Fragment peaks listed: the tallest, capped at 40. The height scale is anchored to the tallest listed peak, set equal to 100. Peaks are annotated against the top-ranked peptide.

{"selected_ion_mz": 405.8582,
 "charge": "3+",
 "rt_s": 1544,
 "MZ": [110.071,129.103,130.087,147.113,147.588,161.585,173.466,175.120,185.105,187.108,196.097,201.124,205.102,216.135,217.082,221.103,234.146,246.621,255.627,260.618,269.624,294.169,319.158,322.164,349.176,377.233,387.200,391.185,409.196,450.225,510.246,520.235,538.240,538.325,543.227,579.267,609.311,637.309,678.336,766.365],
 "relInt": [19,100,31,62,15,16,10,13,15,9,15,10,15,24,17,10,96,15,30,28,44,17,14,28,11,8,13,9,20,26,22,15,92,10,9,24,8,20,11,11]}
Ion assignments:
y_1	147.113
y_2	234.146
y_3	349.176
y_4	450.225
y_5	579.267
y_6	678.336
b_1	185.105
b_2	322.164
b_2++	161.585
b_3	409.196
b_3++	205.102
b_4	538.240
b_4++	269.624
b_5	637.309
b_5++	319.158
y_1-H2O	129.103
y_1-NH3	130.087
y_2-H2O	216.135
b_3-H2O	391.185
b_3-H2O++	196.097
b_4-H2O++	260.618
a_2	294.169
a_4	510.246
a_5	609.311
internal SE	217.082
immonium H	110.071
Call: [Formyl]-RHSEVETDSK (0.90)
PTMs: formylation on the N-terminus; Formula: C48H78N16O21; Monoisotopic mass: 1214.5527 Da; Precursor mass error: +0.0 ppm; Backbone bonds with an ion: 9 of 9; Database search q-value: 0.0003; Organism: Homo sapiens; Neutral mass: 1214.553 Da; Order not fixed by the main ion series: none

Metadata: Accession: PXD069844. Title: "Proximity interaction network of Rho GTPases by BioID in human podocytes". The sample was prepared from Homo sapiens. The sample: material: immortalized podocytes, streptavidin pulldown; treatment: BioID bait Rac1; genotype: wild type. Proteins were digested with trypsin. Spectra from Orbitrap Fusion.